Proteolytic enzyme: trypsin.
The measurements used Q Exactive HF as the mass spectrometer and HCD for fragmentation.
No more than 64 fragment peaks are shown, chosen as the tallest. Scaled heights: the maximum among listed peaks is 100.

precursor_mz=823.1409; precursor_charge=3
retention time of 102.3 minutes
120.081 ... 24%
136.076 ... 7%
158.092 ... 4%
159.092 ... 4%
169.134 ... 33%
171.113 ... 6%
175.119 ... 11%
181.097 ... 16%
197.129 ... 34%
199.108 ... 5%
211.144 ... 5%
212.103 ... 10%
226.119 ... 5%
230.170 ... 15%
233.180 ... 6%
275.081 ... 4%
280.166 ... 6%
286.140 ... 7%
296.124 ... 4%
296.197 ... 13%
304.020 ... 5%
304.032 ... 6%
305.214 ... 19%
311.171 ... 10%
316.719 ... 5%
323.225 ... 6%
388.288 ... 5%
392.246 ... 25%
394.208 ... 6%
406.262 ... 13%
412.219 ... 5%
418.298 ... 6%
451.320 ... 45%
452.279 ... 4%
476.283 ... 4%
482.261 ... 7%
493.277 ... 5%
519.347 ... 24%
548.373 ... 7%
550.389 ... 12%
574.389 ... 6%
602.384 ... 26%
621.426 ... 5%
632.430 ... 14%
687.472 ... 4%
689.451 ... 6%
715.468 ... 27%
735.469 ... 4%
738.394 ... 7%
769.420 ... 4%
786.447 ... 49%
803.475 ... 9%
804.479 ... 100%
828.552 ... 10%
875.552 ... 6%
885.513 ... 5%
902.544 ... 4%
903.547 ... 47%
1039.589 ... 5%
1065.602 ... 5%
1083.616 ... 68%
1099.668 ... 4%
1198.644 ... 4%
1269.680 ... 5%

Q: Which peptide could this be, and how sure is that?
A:
1. [+304.2071]-TLLGDVPVVADPTVPNVTVTR, 0.99

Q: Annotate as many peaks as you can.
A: [(175.119, "y1 +R"), (476.283, "y4 +TVT"), (786.447, "y7 +PNV"), (885.513, "y8 +V"), (1083.616, "y10 +PT"), (1198.644, "y11 +D"), (1269.680, "y12 +A"), (406.262, "b1 +[+304.2071]-T"), (519.347, "b2 +L"), (632.430, "b3 +L"), (689.451, "b4 +G"), (804.479, "b5 +D"), (903.547, "b6 +V"), (1099.668, "b8 +PV"), (158.092, "y1-NH3"), (769.420, "y7-NH3"), (1065.602, "y10-H2O"), (875.552, "a6"), (169.134, "internal VP-CO"), (171.113, "internal LG"), (181.097, "internal PT-H2O"), (197.129, "internal VP"), (199.108, "internal PT"), (212.103, "internal PN"), (286.140, "internal LGD"), (296.197, "internal VPV"), (311.171, "internal VPN"), (412.219, "internal TVPN"), (482.261, "internal PVVAD"), (305.214, "cleaved tag")]

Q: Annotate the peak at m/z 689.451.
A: m/z: 689.451 | Ion: b4 | Description: the first 4 residues (TLLG), charge 1+

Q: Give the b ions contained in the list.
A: b1, b2, b3, b4, b5, b6 and b8.

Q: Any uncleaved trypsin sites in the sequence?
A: No missed cleavages.